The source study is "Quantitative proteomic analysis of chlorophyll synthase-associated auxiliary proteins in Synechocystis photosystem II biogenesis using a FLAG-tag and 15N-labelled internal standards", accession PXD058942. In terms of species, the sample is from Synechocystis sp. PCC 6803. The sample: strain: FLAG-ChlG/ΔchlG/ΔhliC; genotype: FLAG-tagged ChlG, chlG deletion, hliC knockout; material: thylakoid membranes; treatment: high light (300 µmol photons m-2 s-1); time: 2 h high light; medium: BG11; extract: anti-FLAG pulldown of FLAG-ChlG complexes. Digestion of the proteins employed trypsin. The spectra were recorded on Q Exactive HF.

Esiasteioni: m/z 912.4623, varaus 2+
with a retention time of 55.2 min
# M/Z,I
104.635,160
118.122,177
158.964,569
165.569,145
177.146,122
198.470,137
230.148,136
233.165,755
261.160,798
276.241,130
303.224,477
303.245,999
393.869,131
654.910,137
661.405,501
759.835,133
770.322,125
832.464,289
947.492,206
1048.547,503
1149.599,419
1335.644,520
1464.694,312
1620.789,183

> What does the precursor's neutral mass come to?
Result 1822.910 Da; calc: (m/z − 1.00728) × 2.

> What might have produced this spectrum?
* FIVEGETTDGNPLYIR: very strong, 99%

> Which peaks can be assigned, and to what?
{"261.16": "b2", "233.17": "a2", "1335.64": "y12", "1048.55": "y9", "661.41": "y5", "1149.60": "y10", "1464.69": "y13", "832.46": "y7", "947.49": "y8"}

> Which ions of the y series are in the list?
y5, y7, y8, y9, y10, y12 and y13.